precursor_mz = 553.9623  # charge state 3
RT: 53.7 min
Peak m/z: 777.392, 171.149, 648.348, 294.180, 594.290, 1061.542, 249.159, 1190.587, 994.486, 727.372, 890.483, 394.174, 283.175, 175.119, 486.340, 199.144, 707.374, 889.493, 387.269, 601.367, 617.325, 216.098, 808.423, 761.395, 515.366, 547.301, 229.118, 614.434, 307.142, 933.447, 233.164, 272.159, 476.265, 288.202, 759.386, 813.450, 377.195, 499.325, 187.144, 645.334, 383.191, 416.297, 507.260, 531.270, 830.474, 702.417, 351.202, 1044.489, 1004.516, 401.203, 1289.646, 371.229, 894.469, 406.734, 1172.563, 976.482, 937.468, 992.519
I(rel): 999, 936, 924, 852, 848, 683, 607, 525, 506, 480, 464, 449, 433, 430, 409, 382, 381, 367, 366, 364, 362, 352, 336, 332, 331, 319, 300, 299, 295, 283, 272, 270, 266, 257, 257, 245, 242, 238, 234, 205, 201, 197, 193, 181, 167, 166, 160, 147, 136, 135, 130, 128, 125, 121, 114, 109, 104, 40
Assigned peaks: y3 (416.30), y4 (515.37), y5 (614.43), y7 (889.49), y8 (1004.52), y9 (1061.54), y9 2+ (531.27), y10 (1190.59), y11 (1289.65), y11 2+ (645.33), b2 (199.14), b4 (371.23), y10-H2O (1172.56), a2 (171.15), int(VTA) (272.16), int(TAVE) (401.20)
Candidate sequences:
1. VVTAVEGDC(+57.02)DVVLRK 99%
Formula: C70H122N20O24S
Calculated monoisotopic mass: 1658.8662 Da
Explained intensity: 26%
Bond coverage: 9 of 14
Protein: Alpha-2-HS-glycoprotein 2 (ahsg2, A0A1S3R078)
Protein positions: 105-119
Organism: Salmo salar

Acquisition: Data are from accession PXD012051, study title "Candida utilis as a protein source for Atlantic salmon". organism=Salmo salar. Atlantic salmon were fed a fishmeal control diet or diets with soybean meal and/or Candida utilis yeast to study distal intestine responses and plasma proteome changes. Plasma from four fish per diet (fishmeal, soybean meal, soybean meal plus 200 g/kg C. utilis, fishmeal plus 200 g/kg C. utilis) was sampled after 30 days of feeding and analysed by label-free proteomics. Conditions of this sample: material: blood plasma. Protein cleavage by trypsin. Spectra were acquired on Q Exactive.